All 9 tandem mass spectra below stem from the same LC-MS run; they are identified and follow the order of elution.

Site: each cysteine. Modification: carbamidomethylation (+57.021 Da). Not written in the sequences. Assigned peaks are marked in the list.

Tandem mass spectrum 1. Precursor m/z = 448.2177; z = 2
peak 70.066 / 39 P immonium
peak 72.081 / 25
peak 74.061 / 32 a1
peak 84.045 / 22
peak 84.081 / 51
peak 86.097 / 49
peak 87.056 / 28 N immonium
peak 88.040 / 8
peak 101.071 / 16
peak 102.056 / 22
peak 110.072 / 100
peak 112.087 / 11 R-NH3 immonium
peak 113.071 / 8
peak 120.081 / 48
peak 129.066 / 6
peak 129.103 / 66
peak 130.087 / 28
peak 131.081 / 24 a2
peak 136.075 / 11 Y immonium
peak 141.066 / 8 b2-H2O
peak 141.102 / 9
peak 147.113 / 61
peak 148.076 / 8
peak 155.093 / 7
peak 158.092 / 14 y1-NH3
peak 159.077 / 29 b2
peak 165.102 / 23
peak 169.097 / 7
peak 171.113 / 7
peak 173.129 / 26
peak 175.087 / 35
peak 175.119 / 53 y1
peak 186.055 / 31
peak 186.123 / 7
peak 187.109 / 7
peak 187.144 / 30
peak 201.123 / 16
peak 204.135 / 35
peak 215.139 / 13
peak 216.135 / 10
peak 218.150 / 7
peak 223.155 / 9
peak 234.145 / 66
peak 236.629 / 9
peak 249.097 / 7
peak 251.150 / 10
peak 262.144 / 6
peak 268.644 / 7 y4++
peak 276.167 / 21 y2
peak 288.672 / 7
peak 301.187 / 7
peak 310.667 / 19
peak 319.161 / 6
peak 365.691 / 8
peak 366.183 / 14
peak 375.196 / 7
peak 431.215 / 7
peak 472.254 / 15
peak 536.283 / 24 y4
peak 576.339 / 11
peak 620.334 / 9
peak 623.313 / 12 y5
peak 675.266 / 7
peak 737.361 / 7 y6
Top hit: TGNSPYTR
Conf.: firm, 99%
Elemental formula: C37H58N12O14; Cleavages seen: 5 of 7; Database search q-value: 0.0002; Organism: Caenorhabditis elegans; Measured neutral mass: 894.421 Da

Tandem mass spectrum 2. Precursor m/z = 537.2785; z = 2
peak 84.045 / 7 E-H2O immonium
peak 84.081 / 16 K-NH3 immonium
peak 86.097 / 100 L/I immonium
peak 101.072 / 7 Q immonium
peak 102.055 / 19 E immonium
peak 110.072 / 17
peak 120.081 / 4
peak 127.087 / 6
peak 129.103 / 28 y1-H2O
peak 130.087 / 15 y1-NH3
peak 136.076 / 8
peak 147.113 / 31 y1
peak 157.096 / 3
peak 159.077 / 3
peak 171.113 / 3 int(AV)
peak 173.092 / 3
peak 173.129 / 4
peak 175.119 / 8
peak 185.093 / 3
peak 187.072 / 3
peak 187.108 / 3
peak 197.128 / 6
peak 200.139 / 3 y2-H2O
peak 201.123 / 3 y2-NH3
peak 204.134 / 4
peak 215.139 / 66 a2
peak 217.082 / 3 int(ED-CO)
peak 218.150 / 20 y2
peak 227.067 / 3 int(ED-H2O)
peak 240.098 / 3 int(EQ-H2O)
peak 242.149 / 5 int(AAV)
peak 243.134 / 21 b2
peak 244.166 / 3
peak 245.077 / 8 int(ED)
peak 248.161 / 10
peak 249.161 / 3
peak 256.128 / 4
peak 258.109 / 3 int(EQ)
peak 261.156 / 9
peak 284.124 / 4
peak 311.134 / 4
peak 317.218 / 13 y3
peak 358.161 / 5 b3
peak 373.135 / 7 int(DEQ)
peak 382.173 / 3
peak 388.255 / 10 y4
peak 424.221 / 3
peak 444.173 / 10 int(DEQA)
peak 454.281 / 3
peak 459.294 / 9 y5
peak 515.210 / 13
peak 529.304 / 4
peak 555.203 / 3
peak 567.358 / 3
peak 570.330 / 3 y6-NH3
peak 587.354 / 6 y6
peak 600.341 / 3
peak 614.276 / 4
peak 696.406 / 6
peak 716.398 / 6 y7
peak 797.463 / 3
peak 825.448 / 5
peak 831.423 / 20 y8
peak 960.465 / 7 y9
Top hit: LEDEQAAVAK
Conf.: firm, 99%
Elemental formula: C45H76N12O18; Cleavages seen: 9 of 9; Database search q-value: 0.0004; Organism: Caenorhabditis elegans; Measured neutral mass: 1072.542 Da
Likely also present: RSPILEETK, charge 2, m/z 536.80; its peaks: y2 248.161, b4 454.281, b5 567.358, b6 696.406, b7 825.448

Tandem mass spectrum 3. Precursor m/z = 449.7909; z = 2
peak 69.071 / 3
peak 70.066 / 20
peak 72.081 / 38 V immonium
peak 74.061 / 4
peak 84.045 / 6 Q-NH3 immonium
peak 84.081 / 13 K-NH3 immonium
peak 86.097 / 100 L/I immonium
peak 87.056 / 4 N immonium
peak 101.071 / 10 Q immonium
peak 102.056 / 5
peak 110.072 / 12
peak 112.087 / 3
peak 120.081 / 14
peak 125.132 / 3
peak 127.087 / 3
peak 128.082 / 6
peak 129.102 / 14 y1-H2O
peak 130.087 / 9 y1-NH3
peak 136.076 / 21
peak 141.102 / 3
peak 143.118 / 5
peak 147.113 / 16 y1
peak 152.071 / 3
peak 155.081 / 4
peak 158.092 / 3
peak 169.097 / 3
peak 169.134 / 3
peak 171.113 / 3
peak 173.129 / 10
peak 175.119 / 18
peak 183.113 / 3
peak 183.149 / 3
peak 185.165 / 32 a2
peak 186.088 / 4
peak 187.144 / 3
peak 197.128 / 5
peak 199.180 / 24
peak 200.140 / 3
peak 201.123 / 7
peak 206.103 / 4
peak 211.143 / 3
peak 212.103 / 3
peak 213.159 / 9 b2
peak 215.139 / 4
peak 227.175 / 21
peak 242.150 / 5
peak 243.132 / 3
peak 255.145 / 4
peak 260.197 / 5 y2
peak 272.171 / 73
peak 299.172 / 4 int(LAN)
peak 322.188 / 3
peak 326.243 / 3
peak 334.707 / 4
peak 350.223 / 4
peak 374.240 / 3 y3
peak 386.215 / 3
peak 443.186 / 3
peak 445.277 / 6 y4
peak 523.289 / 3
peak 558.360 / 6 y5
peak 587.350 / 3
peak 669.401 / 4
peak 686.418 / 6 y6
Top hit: VLQLANIK
Conf.: firm, 98%
Elemental formula: C41H75N11O11; Cleavages seen: 6 of 7; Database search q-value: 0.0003; Measured neutral mass: 897.567 Da

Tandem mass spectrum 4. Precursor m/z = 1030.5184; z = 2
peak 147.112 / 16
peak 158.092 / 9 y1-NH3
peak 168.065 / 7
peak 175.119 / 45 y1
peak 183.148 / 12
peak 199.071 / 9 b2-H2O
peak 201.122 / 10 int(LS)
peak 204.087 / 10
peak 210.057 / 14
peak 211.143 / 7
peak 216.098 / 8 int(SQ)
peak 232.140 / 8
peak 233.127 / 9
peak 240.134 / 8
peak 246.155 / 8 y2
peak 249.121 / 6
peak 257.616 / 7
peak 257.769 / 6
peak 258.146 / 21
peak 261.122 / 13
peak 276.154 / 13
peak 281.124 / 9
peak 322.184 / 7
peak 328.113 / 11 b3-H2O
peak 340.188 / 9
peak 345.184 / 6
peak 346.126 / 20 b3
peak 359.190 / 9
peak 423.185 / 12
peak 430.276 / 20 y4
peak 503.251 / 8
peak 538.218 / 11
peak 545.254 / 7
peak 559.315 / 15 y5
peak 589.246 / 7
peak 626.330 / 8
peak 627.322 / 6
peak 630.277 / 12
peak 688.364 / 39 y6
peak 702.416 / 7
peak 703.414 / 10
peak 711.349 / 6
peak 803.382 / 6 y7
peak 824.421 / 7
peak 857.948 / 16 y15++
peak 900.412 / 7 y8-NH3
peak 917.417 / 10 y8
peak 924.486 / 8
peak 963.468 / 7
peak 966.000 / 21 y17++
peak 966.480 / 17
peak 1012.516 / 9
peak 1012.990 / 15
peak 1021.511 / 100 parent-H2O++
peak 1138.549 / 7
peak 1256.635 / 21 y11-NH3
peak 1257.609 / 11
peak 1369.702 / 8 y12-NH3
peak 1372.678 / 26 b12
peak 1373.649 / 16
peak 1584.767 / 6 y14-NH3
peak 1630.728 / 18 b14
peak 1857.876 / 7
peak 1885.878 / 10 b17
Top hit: ESELSQISIRNDEELAAR
Conf.: firm, 99%
Elemental formula: C84H142N26O34; Cleavages seen: 9 of 17; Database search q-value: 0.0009; Organism: Caenorhabditis elegans; Measured neutral mass: 2059.022 Da

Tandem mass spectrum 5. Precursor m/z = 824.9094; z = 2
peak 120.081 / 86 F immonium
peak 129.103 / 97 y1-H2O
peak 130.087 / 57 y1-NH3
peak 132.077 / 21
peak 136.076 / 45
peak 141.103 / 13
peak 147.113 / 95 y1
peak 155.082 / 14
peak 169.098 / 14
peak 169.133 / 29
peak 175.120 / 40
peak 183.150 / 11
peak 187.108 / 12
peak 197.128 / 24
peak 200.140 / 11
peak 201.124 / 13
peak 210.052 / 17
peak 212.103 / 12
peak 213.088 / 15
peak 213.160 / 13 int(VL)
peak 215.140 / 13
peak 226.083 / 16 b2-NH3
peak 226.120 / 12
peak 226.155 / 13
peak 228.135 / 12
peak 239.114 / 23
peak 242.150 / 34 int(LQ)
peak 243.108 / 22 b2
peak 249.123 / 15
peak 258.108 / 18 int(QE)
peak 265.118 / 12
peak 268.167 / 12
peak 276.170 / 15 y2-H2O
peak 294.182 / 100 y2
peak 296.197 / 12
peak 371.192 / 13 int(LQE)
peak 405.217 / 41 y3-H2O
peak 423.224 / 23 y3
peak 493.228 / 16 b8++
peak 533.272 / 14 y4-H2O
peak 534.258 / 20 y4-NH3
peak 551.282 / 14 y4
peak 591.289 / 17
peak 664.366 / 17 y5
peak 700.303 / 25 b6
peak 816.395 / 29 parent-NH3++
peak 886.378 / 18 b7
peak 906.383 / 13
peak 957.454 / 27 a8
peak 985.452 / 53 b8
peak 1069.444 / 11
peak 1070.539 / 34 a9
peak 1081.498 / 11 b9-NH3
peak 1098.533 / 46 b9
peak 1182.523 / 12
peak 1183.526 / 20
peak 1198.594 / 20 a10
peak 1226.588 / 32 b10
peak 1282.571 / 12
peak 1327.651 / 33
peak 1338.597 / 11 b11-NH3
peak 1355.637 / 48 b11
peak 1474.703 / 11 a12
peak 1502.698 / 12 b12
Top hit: NQGERDWVLQEFK
Conf.: firm, 99%
Elemental formula: C73H109N21O23; Cleavages seen: 8 of 12; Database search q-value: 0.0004; Organism: Caenorhabditis elegans; Measured neutral mass: 1647.804 Da

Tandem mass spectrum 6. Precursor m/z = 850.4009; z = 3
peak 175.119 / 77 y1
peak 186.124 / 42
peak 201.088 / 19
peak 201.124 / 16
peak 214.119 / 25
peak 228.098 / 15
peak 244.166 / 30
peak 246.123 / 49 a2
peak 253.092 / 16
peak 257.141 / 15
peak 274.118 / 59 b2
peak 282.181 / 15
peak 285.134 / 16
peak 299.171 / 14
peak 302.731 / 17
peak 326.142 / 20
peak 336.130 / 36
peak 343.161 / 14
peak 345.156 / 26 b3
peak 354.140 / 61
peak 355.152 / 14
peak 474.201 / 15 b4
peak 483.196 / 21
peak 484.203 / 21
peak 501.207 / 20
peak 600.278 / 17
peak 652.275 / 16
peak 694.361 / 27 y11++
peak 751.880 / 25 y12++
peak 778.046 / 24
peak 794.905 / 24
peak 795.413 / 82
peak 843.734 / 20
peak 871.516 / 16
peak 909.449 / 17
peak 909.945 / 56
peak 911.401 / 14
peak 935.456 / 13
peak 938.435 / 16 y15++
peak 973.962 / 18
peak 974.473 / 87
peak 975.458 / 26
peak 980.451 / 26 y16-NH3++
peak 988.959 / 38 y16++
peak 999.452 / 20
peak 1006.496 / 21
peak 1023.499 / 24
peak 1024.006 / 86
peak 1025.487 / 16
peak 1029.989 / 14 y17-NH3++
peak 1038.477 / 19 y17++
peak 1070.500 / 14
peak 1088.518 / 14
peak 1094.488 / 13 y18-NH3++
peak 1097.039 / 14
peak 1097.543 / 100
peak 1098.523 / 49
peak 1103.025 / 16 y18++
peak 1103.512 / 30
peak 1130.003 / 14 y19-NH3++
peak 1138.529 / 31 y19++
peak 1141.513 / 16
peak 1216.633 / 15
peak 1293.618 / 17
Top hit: SWAEVTEEDDELASRLEEERR
Conf.: good, 90%
Elemental formula: C105H165N31O43; Cleavages seen: 8 of 20; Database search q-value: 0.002; Organism: Caenorhabditis elegans; Measured neutral mass: 2548.181 Da

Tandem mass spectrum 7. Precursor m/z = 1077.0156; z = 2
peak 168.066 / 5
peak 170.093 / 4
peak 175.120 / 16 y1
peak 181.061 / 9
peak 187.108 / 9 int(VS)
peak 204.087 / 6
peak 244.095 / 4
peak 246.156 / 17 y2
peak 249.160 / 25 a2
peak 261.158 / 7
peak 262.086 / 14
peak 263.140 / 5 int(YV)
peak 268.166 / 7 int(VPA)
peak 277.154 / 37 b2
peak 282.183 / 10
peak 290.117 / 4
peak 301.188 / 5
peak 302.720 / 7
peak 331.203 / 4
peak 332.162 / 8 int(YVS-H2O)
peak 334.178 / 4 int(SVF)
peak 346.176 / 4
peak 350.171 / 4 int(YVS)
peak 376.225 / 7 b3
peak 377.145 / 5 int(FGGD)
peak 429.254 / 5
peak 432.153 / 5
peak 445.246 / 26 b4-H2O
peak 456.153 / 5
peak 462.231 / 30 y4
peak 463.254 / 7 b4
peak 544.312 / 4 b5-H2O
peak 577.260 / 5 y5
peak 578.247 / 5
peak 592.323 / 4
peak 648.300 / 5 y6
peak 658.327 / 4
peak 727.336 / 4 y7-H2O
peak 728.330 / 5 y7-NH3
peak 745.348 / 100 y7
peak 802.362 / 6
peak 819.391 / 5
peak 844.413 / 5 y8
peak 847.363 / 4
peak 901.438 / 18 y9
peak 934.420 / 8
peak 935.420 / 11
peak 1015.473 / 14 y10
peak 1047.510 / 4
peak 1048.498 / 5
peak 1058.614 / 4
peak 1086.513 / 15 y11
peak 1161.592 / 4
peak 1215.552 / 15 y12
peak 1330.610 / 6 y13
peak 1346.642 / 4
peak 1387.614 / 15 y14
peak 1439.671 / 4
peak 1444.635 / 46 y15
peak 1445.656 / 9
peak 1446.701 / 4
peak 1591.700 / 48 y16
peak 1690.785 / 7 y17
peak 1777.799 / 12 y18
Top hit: LYVSVFGGDEANGVPADSEAR
Conf.: firm, 99%
Elemental formula: C93H141N25O34; Cleavages seen: 18 of 20; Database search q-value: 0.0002; Organism: Caenorhabditis elegans; Measured neutral mass: 2152.017 Da

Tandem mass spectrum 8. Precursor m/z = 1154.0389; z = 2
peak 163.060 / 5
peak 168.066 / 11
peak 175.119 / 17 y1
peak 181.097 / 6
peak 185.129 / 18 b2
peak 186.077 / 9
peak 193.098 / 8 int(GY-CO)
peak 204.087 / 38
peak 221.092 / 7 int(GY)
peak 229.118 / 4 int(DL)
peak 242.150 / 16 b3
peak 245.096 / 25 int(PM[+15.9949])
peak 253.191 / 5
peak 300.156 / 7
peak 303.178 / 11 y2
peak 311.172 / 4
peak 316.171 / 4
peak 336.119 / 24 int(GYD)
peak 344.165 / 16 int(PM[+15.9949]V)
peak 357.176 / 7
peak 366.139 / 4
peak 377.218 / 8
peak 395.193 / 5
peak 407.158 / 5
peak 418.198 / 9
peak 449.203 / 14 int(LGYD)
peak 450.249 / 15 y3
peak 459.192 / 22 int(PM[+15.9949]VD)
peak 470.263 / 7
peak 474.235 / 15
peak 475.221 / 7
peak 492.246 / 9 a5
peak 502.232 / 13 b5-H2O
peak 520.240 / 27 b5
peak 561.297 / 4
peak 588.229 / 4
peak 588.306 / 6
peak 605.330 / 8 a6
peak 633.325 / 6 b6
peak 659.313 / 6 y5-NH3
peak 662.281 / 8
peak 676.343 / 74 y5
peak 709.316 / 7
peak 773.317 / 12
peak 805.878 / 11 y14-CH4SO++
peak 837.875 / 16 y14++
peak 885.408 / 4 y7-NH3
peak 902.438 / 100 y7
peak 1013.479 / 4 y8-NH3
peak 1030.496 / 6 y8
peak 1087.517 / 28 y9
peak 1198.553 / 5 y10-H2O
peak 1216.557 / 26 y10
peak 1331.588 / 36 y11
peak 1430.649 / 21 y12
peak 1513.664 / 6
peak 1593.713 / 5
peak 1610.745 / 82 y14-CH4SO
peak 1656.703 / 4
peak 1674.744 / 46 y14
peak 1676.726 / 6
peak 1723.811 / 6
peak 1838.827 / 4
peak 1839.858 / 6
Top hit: ALGYDLPM[+15.9949]VDEGQPEPEFQR
Conf.: firm, 99%
Elemental formula: C101H151N25O35S; Cleavages seen: 14 of 19; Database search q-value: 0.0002; Organism: Caenorhabditis elegans; Measured neutral mass: 2306.063 Da

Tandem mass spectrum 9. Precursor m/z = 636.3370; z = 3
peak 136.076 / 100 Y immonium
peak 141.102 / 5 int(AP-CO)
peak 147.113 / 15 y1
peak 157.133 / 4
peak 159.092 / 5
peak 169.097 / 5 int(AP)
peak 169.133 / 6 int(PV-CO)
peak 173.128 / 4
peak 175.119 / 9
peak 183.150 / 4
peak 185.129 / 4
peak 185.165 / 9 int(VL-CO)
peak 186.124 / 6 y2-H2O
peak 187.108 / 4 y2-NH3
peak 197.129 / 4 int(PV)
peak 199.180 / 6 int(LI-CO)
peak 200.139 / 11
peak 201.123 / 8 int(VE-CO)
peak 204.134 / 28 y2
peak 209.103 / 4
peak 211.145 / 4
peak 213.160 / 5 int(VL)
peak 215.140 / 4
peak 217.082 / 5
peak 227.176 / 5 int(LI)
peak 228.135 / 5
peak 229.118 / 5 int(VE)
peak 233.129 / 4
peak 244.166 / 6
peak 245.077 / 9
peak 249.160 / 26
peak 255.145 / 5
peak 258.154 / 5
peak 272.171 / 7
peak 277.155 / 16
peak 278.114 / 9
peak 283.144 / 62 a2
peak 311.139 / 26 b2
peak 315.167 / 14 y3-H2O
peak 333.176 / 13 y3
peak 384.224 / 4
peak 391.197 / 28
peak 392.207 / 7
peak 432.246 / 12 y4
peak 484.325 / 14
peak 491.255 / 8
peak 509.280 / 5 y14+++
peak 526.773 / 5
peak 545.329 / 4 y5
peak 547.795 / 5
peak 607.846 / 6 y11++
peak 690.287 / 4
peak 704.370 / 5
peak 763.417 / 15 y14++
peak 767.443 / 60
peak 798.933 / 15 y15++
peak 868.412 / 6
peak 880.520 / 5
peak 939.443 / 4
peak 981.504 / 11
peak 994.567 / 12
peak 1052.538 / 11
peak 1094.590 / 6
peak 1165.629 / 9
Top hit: YFAPVDDRDAVLIVEGK
Conf.: firm, 99%
Elemental formula: C87H135N21O27; Cleavages seen: 8 of 16; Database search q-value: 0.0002; Organism: Caenorhabditis elegans; Measured neutral mass: 1905.989 Da

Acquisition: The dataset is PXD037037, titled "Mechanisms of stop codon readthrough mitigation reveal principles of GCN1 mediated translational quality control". Organisms in this study: Caenorhabditis elegans and Homo sapiens. Proteins were cut into peptides with trypsin. For these measurements the instrument was Q Exactive HF and fragmentation was done by HCD.